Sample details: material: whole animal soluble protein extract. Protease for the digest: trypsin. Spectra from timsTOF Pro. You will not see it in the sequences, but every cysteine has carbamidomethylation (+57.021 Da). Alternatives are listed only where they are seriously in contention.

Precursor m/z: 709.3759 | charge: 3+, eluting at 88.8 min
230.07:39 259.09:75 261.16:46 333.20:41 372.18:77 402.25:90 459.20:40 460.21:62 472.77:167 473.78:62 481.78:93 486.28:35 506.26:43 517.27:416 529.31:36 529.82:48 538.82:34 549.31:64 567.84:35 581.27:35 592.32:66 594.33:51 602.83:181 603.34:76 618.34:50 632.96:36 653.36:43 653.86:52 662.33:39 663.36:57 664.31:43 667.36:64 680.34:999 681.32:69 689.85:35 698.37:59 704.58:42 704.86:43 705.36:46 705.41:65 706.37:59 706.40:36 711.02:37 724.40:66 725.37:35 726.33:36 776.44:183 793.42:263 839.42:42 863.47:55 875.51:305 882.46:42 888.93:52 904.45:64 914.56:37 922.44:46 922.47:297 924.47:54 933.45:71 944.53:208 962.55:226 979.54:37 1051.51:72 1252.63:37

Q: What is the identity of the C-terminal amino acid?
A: Arginine [R].

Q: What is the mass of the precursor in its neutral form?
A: Computed: 2125.106 Da. Method: (m/z − 1.00728) × 3.

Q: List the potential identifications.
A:
1. NLVHQLAVSLEELYN[Deamidated]GAVR, probability 98%

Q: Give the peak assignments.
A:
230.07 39 ?
259.09 75 EE internal
261.16 46 ?
333.20 41 ?
372.18 77 LEE internal
402.25 90 y4
459.20 40 ?
460.21 62 ?
472.77 167 b9-H2O(2+)
473.78 62 ?
481.78 93 b9(2+)
486.28 35 ?
506.26 43 ?
517.27 416 y5
529.31 36 b10-H2O(2+)
529.82 48 ?
538.82 34 ?
549.31 64 ?
567.84 35 ?
581.27 35 ?
592.32 66 b5
594.33 51 b11-NH3(2+)
602.83 181 b11(2+)
603.34 76 ?
618.34 50 ?
632.96 36 ?
653.36 43 ?
653.86 52 ?
662.33 39 ?
663.36 57 ?
664.31 43 ?
667.36 64 b12(2+)
680.34 999 y6
681.32 69 ?
689.85 35 ?
698.37 59 ?
704.58 42 ?
704.86 43 ?
705.36 46 ?
705.41 65 b6
706.37 59 ?
706.40 36 ?
711.02 37 ?
724.40 66 ?
725.37 35 ?
726.33 36 ?
776.44 183 b7
793.42 263 y7
839.42 42 ?
863.47 55 ?
875.51 305 b8
882.46 42 b16-H2O(2+)
888.93 52 ?
904.45 64 y8-H2O
914.56 37 ?
922.44 46 ?
922.47 297 y8
924.47 54 ?
933.45 71 ?
944.53 208 b9-H2O
962.55 226 b9
979.54 37 ?
1051.51 72 y9
1252.63 37 ?

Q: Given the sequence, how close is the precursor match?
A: The mass error is -5.1 ppm, as the calculated m/z is 709.3795.

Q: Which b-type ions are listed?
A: b5, b6, b7, b8, b9, b11 and b12.

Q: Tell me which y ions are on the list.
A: y4, y5, y6, y7, y8 and y9.

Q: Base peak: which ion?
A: m/z 680.34 is assigned as y6, that is, the last 6 residues (YNGAVR), charge 1+.